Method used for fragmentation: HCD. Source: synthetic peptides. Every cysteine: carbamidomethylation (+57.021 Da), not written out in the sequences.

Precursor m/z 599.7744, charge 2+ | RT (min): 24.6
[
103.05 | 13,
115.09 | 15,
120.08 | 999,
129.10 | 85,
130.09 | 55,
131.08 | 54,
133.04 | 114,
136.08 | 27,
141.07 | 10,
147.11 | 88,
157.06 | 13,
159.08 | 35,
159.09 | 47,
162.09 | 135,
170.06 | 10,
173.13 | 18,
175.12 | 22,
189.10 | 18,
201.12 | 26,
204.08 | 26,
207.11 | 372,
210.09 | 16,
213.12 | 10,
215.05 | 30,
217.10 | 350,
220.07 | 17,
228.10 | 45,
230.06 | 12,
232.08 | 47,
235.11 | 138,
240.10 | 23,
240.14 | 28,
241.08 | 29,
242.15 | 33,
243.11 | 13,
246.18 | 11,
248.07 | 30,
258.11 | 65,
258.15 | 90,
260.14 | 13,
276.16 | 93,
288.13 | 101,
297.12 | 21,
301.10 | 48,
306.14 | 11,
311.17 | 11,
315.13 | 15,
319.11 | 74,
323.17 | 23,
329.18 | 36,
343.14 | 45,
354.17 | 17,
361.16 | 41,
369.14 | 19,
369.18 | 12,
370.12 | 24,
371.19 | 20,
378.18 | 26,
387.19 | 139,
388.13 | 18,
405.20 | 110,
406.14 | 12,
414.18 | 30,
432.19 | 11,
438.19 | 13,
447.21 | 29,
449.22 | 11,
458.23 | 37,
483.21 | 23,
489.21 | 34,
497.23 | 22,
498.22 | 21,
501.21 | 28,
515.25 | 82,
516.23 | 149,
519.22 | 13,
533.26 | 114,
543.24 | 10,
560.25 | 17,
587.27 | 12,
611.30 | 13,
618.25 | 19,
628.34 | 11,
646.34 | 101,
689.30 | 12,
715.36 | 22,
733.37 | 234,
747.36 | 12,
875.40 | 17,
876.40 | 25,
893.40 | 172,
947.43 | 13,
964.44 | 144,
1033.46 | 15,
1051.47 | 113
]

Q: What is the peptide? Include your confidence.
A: FSACSLQEEK - high

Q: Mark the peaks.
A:
147.11  y1 +K
276.16  y2 +E
405.20  y3 +E
533.26  y4 +Q
646.34  y5 +L
733.37  y6 +S
893.40  y7 +C
447.21  y7^2+
964.44  y8 +A
1051.47  y9 +S
235.11  b2 +FS
306.14  b3 +A
129.10  y1-18
130.09  y1-17
258.15  y2-18
515.25  y4-18
516.23  y4-17
715.36  y6-18
875.40  y7-18
1033.46  y9-18
217.10  b2-18
288.13  b3-18
207.11  a2
131.08  SA-28 internal
141.07  SA-18 internal
159.08  SA internal
173.13  SL-28 internal
201.12  SL internal
204.08  AC-28 internal
220.07  CS-28 internal
230.06  CS-18 internal
232.08  AC internal
240.10  QE-18 internal
242.15  LQ internal
248.07  CS internal
258.11  QE internal
301.10  SAC-18 internal
311.17  SLQ-18 internal
319.11  SAC internal
329.18  SLQ internal
343.14  CSL-18 internal
361.16  CSL internal
371.19  LQE internal
406.14  SACS internal
432.19  ACSL internal
458.23  SLQE internal
489.21  CSLQ internal
120.08  F immonium
133.04  C(cam) immonium

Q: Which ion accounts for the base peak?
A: m/z 120.08 corresponds to F immonium, i.e. the immonium ion of phenylalanine.